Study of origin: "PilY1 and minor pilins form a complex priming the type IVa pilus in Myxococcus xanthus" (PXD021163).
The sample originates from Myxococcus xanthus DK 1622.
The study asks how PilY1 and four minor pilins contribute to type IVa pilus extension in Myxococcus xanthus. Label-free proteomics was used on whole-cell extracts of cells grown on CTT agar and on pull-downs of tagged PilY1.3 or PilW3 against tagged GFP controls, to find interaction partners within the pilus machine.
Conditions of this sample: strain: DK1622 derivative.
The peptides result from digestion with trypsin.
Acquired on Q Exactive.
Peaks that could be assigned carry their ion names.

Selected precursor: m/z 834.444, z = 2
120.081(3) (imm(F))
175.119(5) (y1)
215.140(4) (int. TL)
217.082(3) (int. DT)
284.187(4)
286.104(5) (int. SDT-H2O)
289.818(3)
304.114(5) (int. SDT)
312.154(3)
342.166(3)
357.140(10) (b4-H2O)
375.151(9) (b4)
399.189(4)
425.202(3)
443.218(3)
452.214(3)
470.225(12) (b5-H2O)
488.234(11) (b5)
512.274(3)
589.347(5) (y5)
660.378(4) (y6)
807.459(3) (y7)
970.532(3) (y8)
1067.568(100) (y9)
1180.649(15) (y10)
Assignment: ASDTLLPYFAPFVAR [99%]
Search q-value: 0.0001
Protein: TonB-dependent receptor (MXAN_7331, Q1CVX9)
Location: 678-692
Observed mass: 1666.873 Da